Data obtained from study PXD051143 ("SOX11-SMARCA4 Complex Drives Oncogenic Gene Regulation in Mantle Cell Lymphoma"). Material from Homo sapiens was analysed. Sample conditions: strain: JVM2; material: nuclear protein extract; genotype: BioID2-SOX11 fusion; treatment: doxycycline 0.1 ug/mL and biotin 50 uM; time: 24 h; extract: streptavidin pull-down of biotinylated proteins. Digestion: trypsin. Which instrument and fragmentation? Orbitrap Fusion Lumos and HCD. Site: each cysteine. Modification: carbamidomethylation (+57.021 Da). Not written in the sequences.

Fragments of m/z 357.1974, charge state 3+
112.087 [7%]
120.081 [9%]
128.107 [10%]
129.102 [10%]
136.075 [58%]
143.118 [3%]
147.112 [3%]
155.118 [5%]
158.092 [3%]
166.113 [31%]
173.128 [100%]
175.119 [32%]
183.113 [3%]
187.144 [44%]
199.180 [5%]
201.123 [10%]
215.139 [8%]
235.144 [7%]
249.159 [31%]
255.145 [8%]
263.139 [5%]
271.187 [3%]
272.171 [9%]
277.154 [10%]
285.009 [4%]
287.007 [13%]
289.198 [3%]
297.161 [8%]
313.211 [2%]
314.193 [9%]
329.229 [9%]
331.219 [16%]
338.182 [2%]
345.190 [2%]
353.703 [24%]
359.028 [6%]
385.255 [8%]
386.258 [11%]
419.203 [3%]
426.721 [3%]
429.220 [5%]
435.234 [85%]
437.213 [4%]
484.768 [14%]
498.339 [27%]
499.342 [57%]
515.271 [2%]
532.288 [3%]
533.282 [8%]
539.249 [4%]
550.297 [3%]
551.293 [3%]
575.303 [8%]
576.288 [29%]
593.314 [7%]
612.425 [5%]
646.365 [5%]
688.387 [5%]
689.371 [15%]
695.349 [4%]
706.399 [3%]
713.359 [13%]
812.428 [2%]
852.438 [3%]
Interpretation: TVYLFDRR
Confidence in the match: secure
Calculated monoisotopic mass: 1068.5716 Da | Precursor mass error: -1.2 ppm | Matched intensity: 65% | Bond coverage: 6 of 7 | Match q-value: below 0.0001 | Measured neutral mass: 1068.570 Da | Residues the ladder does not order: F5-D6
Explained peaks: 112.087 Imm-R-NH3, 120.081 Imm-F, 136.075 Imm-Y, 158.092 y1-NH3, 166.113 y2²⁺, 173.128 a2, 175.119 y1, 183.113 b2-H2O, 201.123 b2, 235.144 VY-CO internal, 249.159 YL-CO internal, 263.139 VY internal, 277.154 YL internal, 297.161 y4²⁺, 313.211 y2-H2O, 314.193 y2-NH3, 331.219 y2, 345.190 y5-NH3²⁺, 353.703 y5²⁺, 419.203 FDR internal, 426.721 y6-NH3²⁺, 429.220 y3-NH3, 435.234 y6²⁺, 484.768 y7²⁺, 532.288 LFDR internal, 539.249 YLFD internal, 575.303 y4-H2O, 576.288 y4-NH3, 593.314 y4, 688.387 y5-H2O, 689.371 y5-NH3, 706.399 y5, 852.438 y6-NH3